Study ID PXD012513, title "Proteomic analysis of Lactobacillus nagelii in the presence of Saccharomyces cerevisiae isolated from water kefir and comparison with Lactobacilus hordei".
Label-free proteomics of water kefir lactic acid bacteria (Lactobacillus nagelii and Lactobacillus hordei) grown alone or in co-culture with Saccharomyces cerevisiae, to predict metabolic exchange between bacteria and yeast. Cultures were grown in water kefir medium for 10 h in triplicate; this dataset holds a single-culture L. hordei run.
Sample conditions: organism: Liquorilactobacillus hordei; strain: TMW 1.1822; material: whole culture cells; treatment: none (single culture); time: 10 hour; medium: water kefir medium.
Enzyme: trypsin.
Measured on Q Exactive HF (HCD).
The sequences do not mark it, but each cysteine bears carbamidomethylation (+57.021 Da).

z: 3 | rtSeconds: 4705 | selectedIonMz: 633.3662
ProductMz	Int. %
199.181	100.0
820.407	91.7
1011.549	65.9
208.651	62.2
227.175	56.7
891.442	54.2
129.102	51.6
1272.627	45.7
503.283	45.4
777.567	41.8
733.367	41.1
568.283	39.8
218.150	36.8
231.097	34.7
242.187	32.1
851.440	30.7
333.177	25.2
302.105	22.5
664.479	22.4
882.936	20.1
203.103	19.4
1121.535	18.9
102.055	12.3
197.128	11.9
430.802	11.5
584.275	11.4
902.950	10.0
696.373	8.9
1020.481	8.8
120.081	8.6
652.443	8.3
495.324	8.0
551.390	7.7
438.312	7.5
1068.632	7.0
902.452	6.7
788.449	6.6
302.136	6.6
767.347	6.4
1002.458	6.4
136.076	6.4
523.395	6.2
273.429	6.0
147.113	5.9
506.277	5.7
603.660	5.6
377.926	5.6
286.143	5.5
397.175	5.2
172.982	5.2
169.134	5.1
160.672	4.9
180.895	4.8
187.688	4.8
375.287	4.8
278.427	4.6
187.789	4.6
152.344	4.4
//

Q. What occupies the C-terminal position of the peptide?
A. Lysine (K)

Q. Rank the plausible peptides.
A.
1. IILKPVITEASTEGLDAK (prob. 99%)

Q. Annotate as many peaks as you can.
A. 102.06 is imm. E, 129.10 is y_1-H2O, 147.11 is y_1, 169.13 is int. PV-CO, 197.13 is int. PV, 199.18 is a_2, 203.10 is int. TE-CO, 218.15 is y_2, 227.18 is b_2, 231.10 is int. TE, 242.19 is int. LK, 302.14 is int. TEA, 333.18 is y_3, 430.80 is b_8-H2O++, 495.32 is b_9-H2O++, 503.28 is y_5, 664.48 is b_6, 733.37 is y_7, 777.57 is b_7, 820.41 is y_8, 891.44 is y_9, 1020.48 is y_10, 1121.54 is y_11